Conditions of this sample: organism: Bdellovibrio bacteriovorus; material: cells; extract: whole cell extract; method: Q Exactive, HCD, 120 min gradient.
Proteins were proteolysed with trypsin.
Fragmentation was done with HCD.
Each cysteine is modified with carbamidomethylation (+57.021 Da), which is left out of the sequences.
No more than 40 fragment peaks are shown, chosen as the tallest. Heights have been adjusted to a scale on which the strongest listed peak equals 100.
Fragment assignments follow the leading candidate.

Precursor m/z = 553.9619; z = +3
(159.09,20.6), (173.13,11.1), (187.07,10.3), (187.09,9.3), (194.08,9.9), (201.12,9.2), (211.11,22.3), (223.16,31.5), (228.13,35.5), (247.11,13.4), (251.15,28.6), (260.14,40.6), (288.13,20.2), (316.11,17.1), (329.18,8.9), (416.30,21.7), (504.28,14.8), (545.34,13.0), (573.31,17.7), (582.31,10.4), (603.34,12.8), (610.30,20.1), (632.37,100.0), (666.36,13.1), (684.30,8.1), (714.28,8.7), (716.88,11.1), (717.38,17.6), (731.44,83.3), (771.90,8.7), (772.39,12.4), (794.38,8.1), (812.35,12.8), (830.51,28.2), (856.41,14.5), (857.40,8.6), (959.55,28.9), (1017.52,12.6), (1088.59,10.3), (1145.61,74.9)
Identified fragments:
416.30	y3 +IRK
545.34	y4 +E
632.37	y5 +S
731.44	y6 +V
830.51	y7 +V
959.55	y8 +E
1088.59	y9 +E
1145.61	y10 +G
573.31	y10++
666.36	y11++ +W
716.88	y12++ +T
228.13	b2 +VQ
329.18	b3 +T
771.90	y13-H2O++
772.39	y13-NH3++
211.11	b2-NH3
684.30	b6-NH3
812.35	b7-H2O
187.07	internal-GE
260.14	internal-TW-CO
288.13	internal-TW
316.11	internal-GEE
159.09	W immonium
717.38	y12++ iso1
Assignment: VQTWGEEVVSEIRK
Probability correct: 99%
Molecular formula: C73H118N20O24
Calculated monoisotopic mass: 1658.8628 Da
Mass error: +0.7 ppm
Share of listed intensity explained: 74%
Cleavages seen: 10 of 13
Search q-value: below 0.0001
Protein: Protein translocase subunit SecE (secE, Q6MJ01)
Precursor neutral mass: 1658.864 Da